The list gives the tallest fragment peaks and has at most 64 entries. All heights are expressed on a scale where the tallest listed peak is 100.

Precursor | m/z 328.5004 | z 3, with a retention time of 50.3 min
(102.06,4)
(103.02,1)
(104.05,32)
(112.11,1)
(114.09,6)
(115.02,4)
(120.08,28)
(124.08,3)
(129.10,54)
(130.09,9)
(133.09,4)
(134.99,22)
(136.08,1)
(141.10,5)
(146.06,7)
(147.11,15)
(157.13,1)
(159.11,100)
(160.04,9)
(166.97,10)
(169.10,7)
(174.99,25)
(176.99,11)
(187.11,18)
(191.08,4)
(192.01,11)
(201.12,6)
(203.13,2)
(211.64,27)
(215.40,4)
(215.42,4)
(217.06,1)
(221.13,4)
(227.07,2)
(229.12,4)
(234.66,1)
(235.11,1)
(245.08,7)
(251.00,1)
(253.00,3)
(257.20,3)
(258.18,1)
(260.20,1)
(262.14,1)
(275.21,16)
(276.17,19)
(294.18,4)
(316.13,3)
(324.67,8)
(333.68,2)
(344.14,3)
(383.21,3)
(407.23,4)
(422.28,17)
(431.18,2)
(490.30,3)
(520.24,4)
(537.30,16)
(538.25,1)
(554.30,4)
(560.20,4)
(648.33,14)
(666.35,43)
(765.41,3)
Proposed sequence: MSVEDFKK (99%)
Mods: none; Matched intensity: 48%; Bonds covered: 6 of 7; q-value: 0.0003; Residues whose order the peaks leave open: M1-S2
Matched peaks:
(102.06,4) = imm. E
(103.02,1) = ?
(104.05,32) = imm. M
(112.11,1) = ?
(114.09,6) = ?
(115.02,4) = ?
(120.08,28) = imm. F
(124.08,3) = ?
(129.10,54) = y1-H2O
(130.09,9) = y1-NH3
(133.09,4) = ?
(134.99,22) = ?
(136.08,1) = ?
(141.10,5) = ?
(146.06,7) = ?
(147.11,15) = y1
(157.13,1) = ?
(159.11,100) = ?
(160.04,9) = ?
(166.97,10) = ?
(169.10,7) = ?
(174.99,25) = ?
(176.99,11) = ?
(187.11,18) = ?
(191.08,4) = a2
(192.01,11) = ?
(201.12,6) = ?
(203.13,2) = y3-NH3²⁺
(211.64,27) = y3²⁺
(215.40,4) = ?
(215.42,4) = ?
(217.06,1) = ?
(221.13,4) = ?
(227.07,2) = ?
(229.12,4) = ?
(234.66,1) = ?
(235.11,1) = ?
(245.08,7) = ?
(251.00,1) = ?
(253.00,3) = ?
(257.20,3) = y2-H2O
(258.18,1) = y2-NH3
(260.20,1) = ?
(262.14,1) = ?
(275.21,16) = y2
(276.17,19) = ?
(294.18,4) = ?
(316.13,3) = ?
(324.67,8) = y5-H2O²⁺
(333.68,2) = y5²⁺
(344.14,3) = internal VED
(383.21,3) = y6²⁺
(407.23,4) = ?
(422.28,17) = y3
(431.18,2) = internal SVED
(490.30,3) = ?
(520.24,4) = internal EDFK
(537.30,16) = y4
(538.25,1) = ?
(554.30,4) = ?
(560.20,4) = ?
(648.33,14) = y5-H2O
(666.35,43) = y5
(765.41,3) = y6

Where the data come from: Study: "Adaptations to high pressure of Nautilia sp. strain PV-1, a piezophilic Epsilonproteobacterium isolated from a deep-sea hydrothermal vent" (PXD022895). The specimen is from Nautilia sp. PV-1. Cells lysed in Laemmli buffer with sonication and urea, SDS-PAGE gel bands trypsin-digested, peptides desalted on a precolumn and separated on a 75 µm nano column; label-free spectral counting on Q Exactive HF with nanoelectrospray. Recorded for this sample: strain: PV-1; material: cells; genome: NZ_CP026530. The proteins had been digested by trypsin. Measured on Q Exactive HF.